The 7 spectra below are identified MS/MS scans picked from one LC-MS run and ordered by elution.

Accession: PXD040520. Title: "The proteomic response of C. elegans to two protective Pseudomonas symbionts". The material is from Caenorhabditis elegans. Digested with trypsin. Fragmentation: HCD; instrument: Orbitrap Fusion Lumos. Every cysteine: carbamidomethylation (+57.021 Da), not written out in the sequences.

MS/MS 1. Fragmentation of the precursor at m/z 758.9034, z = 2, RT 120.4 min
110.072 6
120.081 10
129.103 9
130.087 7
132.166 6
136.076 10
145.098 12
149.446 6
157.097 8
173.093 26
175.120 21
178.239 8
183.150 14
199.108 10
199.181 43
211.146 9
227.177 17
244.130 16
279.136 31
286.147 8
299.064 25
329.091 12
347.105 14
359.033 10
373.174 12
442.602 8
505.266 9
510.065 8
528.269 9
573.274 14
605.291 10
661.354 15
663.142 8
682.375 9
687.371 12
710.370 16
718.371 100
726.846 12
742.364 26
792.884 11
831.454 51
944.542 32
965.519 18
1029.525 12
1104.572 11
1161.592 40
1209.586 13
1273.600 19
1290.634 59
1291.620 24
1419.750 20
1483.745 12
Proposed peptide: LIEGCLIGGVAMGAR (very strong)
Modifications: only the fixed ones; Formula: C64H113N19O19S2; Share of listed intensity explained: 50%; Cleavages seen: 8 of 14; Protein: NADH dehydrogenase [ubiquinone] flavoprotein 1, mitochondrial (nuo-1, Q17880); Precursor neutral mass: 1515.792 Da; Order taken from the database: G9-A14
Matched peaks:
mz,ion
129.103,int(GV-CO)
157.097,int(GV)
175.120,y1
199.181,a2
227.177,b2
329.091,int(EGC-H2O)
347.105,int(EGC)
573.274,b5
661.354,y7
718.371,y8
831.454,y9
944.542,y10
1104.572,y11
1161.592,y12
1273.600,y13-NH3
1290.634,y13

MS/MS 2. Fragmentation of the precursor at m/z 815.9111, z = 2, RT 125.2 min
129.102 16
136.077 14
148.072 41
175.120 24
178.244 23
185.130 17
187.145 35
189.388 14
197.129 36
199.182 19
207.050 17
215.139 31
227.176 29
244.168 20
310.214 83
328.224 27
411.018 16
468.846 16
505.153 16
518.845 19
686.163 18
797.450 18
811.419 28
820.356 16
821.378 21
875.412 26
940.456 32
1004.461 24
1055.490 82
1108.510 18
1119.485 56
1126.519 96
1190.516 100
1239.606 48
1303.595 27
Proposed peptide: LTLLADEYNYM[+15.9949]LR (very strong)
Modifications: oxidation on M11; Formula: C73H115N17O23S; Share of listed intensity explained: 65%; Cleavages seen: 7 of 12; Protein: Putative aminopeptidase-2 (T16G12.1, Q22531); Precursor neutral mass: 1629.808 Da; Order taken from the database: L1-T2, Y8-L12
Matched peaks:
mz,ion
136.077,imm. Y
175.120,y1
185.130,int(LA)
187.145,a2
197.129,b2-H2O
199.182,int(LL-CO)
215.139,b2
227.176,int(LL)
310.214,b3-H2O
328.224,b3
875.412,y6
940.456,y7-CH4SO
1004.461,y7
1119.485,y8
1126.519,y9-CH4SO
1190.516,y9
1239.606,y10-CH4SO
1303.595,y10

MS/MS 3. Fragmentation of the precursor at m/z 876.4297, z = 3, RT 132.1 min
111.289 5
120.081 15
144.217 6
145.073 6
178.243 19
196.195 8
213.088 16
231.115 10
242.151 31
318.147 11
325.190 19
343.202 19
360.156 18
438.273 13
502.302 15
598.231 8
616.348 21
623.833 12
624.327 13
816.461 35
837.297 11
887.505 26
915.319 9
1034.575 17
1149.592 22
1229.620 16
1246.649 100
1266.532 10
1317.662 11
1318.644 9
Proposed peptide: LQTISGGSACSFTAPDFASLNNQIK (strong)
Modifications: only the fixed ones; Formula: C113H179N31O39S; Share of listed intensity explained: 77%; Cleavages seen: 10 of 24; Protein: Protein irg-7 (irg-7, A0A131MBU3); Precursor neutral mass: 2626.267 Da; Order taken from the database: L1-Q2, I4-T13, S19-L20, N22-K25
Matched peaks:
mz,ion
120.081,imm. F
213.088,int(PD)
242.151,b2
325.190,b3-H2O
343.202,b3
360.156,int(PDF)
438.273,b4-H2O
502.302,y4
616.348,y5
623.833,y11++
816.461,y7
887.505,y8
1034.575,y9
1149.592,y10
1229.620,y11-NH3
1246.649,y11
1317.662,y12

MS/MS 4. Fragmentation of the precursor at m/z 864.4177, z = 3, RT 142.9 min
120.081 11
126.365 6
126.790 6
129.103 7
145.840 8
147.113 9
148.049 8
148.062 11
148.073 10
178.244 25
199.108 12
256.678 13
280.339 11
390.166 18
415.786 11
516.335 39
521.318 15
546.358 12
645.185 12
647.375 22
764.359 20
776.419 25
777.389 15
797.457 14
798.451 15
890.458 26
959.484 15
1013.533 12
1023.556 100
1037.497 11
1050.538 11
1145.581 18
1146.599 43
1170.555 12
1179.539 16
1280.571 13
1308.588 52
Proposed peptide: RVFIMENCEELM[+15.9949]PEYLNFIK (very strong)
Modifications: oxidation on M12; Formula: C116H179N27O34S3; Share of listed intensity explained: 49%; Cleavages seen: 10 of 19; Protein: Heat shock protein 90 (hsp-90, Q18688); Precursor neutral mass: 2590.231 Da; Order taken from the database: R1-I4, C8-E9, L11-M12, P13-E14, Y15-L16, N17-I19
Matched peaks:
mz,ion
120.081,imm. F
129.103,y1-H2O
147.113,y1
516.335,b4
521.318,y4
647.375,b5
776.419,b6
797.457,y6
890.458,b7
1023.556,y8
1179.539,b9
1308.588,b10

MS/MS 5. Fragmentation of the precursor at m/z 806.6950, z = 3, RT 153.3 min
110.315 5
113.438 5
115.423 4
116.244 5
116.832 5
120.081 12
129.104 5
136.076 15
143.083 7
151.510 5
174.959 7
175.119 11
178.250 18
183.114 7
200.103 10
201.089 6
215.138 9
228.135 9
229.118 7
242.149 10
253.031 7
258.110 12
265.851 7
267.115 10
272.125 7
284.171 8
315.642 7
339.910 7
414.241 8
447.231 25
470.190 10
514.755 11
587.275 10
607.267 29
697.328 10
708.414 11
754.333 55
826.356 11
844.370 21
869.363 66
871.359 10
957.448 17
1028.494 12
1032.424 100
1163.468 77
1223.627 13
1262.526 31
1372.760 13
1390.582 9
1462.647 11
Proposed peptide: AAEESVQELAQVMYDFCGQSR (very strong)
Modifications: only the fixed ones; Formula: C101H156N28O37S2; Share of listed intensity explained: 73%; Cleavages seen: 14 of 20; Protein: Glycogen [starch] synthase (gsy-1, Q9U2D9); Precursor neutral mass: 2417.063 Da; Order taken from the database: E4-V6, Q7-E8, G18-S20
Matched peaks:
mz,ion
120.081,imm. F
136.076,imm. Y
143.083,b2
175.119,y1
200.103,int(AQ)
201.089,int(AE)
228.135,int(VQ)
258.110,int(QE)
272.125,b3
447.231,y4
470.190,b5-H2O
587.275,b6
607.267,y5
697.328,b7-H2O
754.333,y6
826.356,b8-H2O
844.370,b8
869.363,y7
957.448,b9
1028.494,b10
1032.424,y8
1163.468,y9
1262.526,y10
1390.582,y11

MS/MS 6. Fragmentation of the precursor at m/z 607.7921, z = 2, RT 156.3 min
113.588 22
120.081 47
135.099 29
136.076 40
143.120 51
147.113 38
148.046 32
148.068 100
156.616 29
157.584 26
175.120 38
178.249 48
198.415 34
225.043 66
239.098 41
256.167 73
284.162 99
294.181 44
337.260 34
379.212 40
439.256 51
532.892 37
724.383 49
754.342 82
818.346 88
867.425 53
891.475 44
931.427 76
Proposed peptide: [+42.0106]-AGIIFDDM[+15.9949]FK (strong)
Modifications: acetylation on the N-terminus and oxidation on M8; Formula: C56H83N11O17S; Share of listed intensity explained: 43%; Cleavages seen: 4 of 9; Protein: Probable DNA-directed RNA polymerases I, II, and III subunit RPABC3 (rpb-8, Q19826); Precursor neutral mass: 1213.570 Da; Order taken from the database: A1-I3, F5-M8
Matched peaks:
mz,ion
120.081,imm. F
147.113,y1
256.167,a3
284.162,b3
294.181,y2
754.342,y6-CH4SO
818.346,y6
867.425,y7-CH4SO
931.427,y7

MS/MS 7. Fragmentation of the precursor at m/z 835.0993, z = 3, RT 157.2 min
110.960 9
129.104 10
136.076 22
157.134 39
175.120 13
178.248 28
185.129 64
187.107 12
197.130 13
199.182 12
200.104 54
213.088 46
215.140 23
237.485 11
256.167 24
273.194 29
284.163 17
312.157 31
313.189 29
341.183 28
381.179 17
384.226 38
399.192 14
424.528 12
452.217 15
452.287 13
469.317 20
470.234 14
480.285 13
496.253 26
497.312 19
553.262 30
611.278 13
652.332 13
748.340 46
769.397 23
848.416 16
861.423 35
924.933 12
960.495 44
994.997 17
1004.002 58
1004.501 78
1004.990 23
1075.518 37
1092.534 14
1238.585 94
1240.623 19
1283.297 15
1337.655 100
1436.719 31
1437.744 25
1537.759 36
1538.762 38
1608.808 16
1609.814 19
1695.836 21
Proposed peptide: AIAQLPDVSATVVYDVLHDSAYR (very strong)
Modifications: none; Formula: C112H175N29O36; Share of listed intensity explained: 75%; Cleavages seen: 17 of 22; Protein: START domain-containing protein 10 (CELE_T28D6.7, O18155); Precursor neutral mass: 2502.276 Da; Order taken from the database: A1-I2, P6-V8, S20-Y22
Matched peaks:
mz,ion
136.076,imm. Y
157.134,a2
175.120,y1
185.129,b2
187.107,int(VS)
200.104,int(AQ)
213.088,int(PD)
256.167,b3
312.157,int(PDV)
313.189,int(IAQ)
384.226,b4
399.192,int(PDVS)
469.317,a5
480.285,b5-NH3
496.253,y4
497.312,b5
611.278,y5
748.340,y6
769.397,y13++
848.416,y15++
861.423,y7
960.495,y8
994.997,y18-H2O++
1004.002,y18++
1004.501,y18++ isotope
1075.518,y9
1238.585,y10
1337.655,y11
1436.719,y12
1537.759,y13
1538.762,y13 isotope
1608.808,y14
1609.814,y14 isotope
1695.836,y15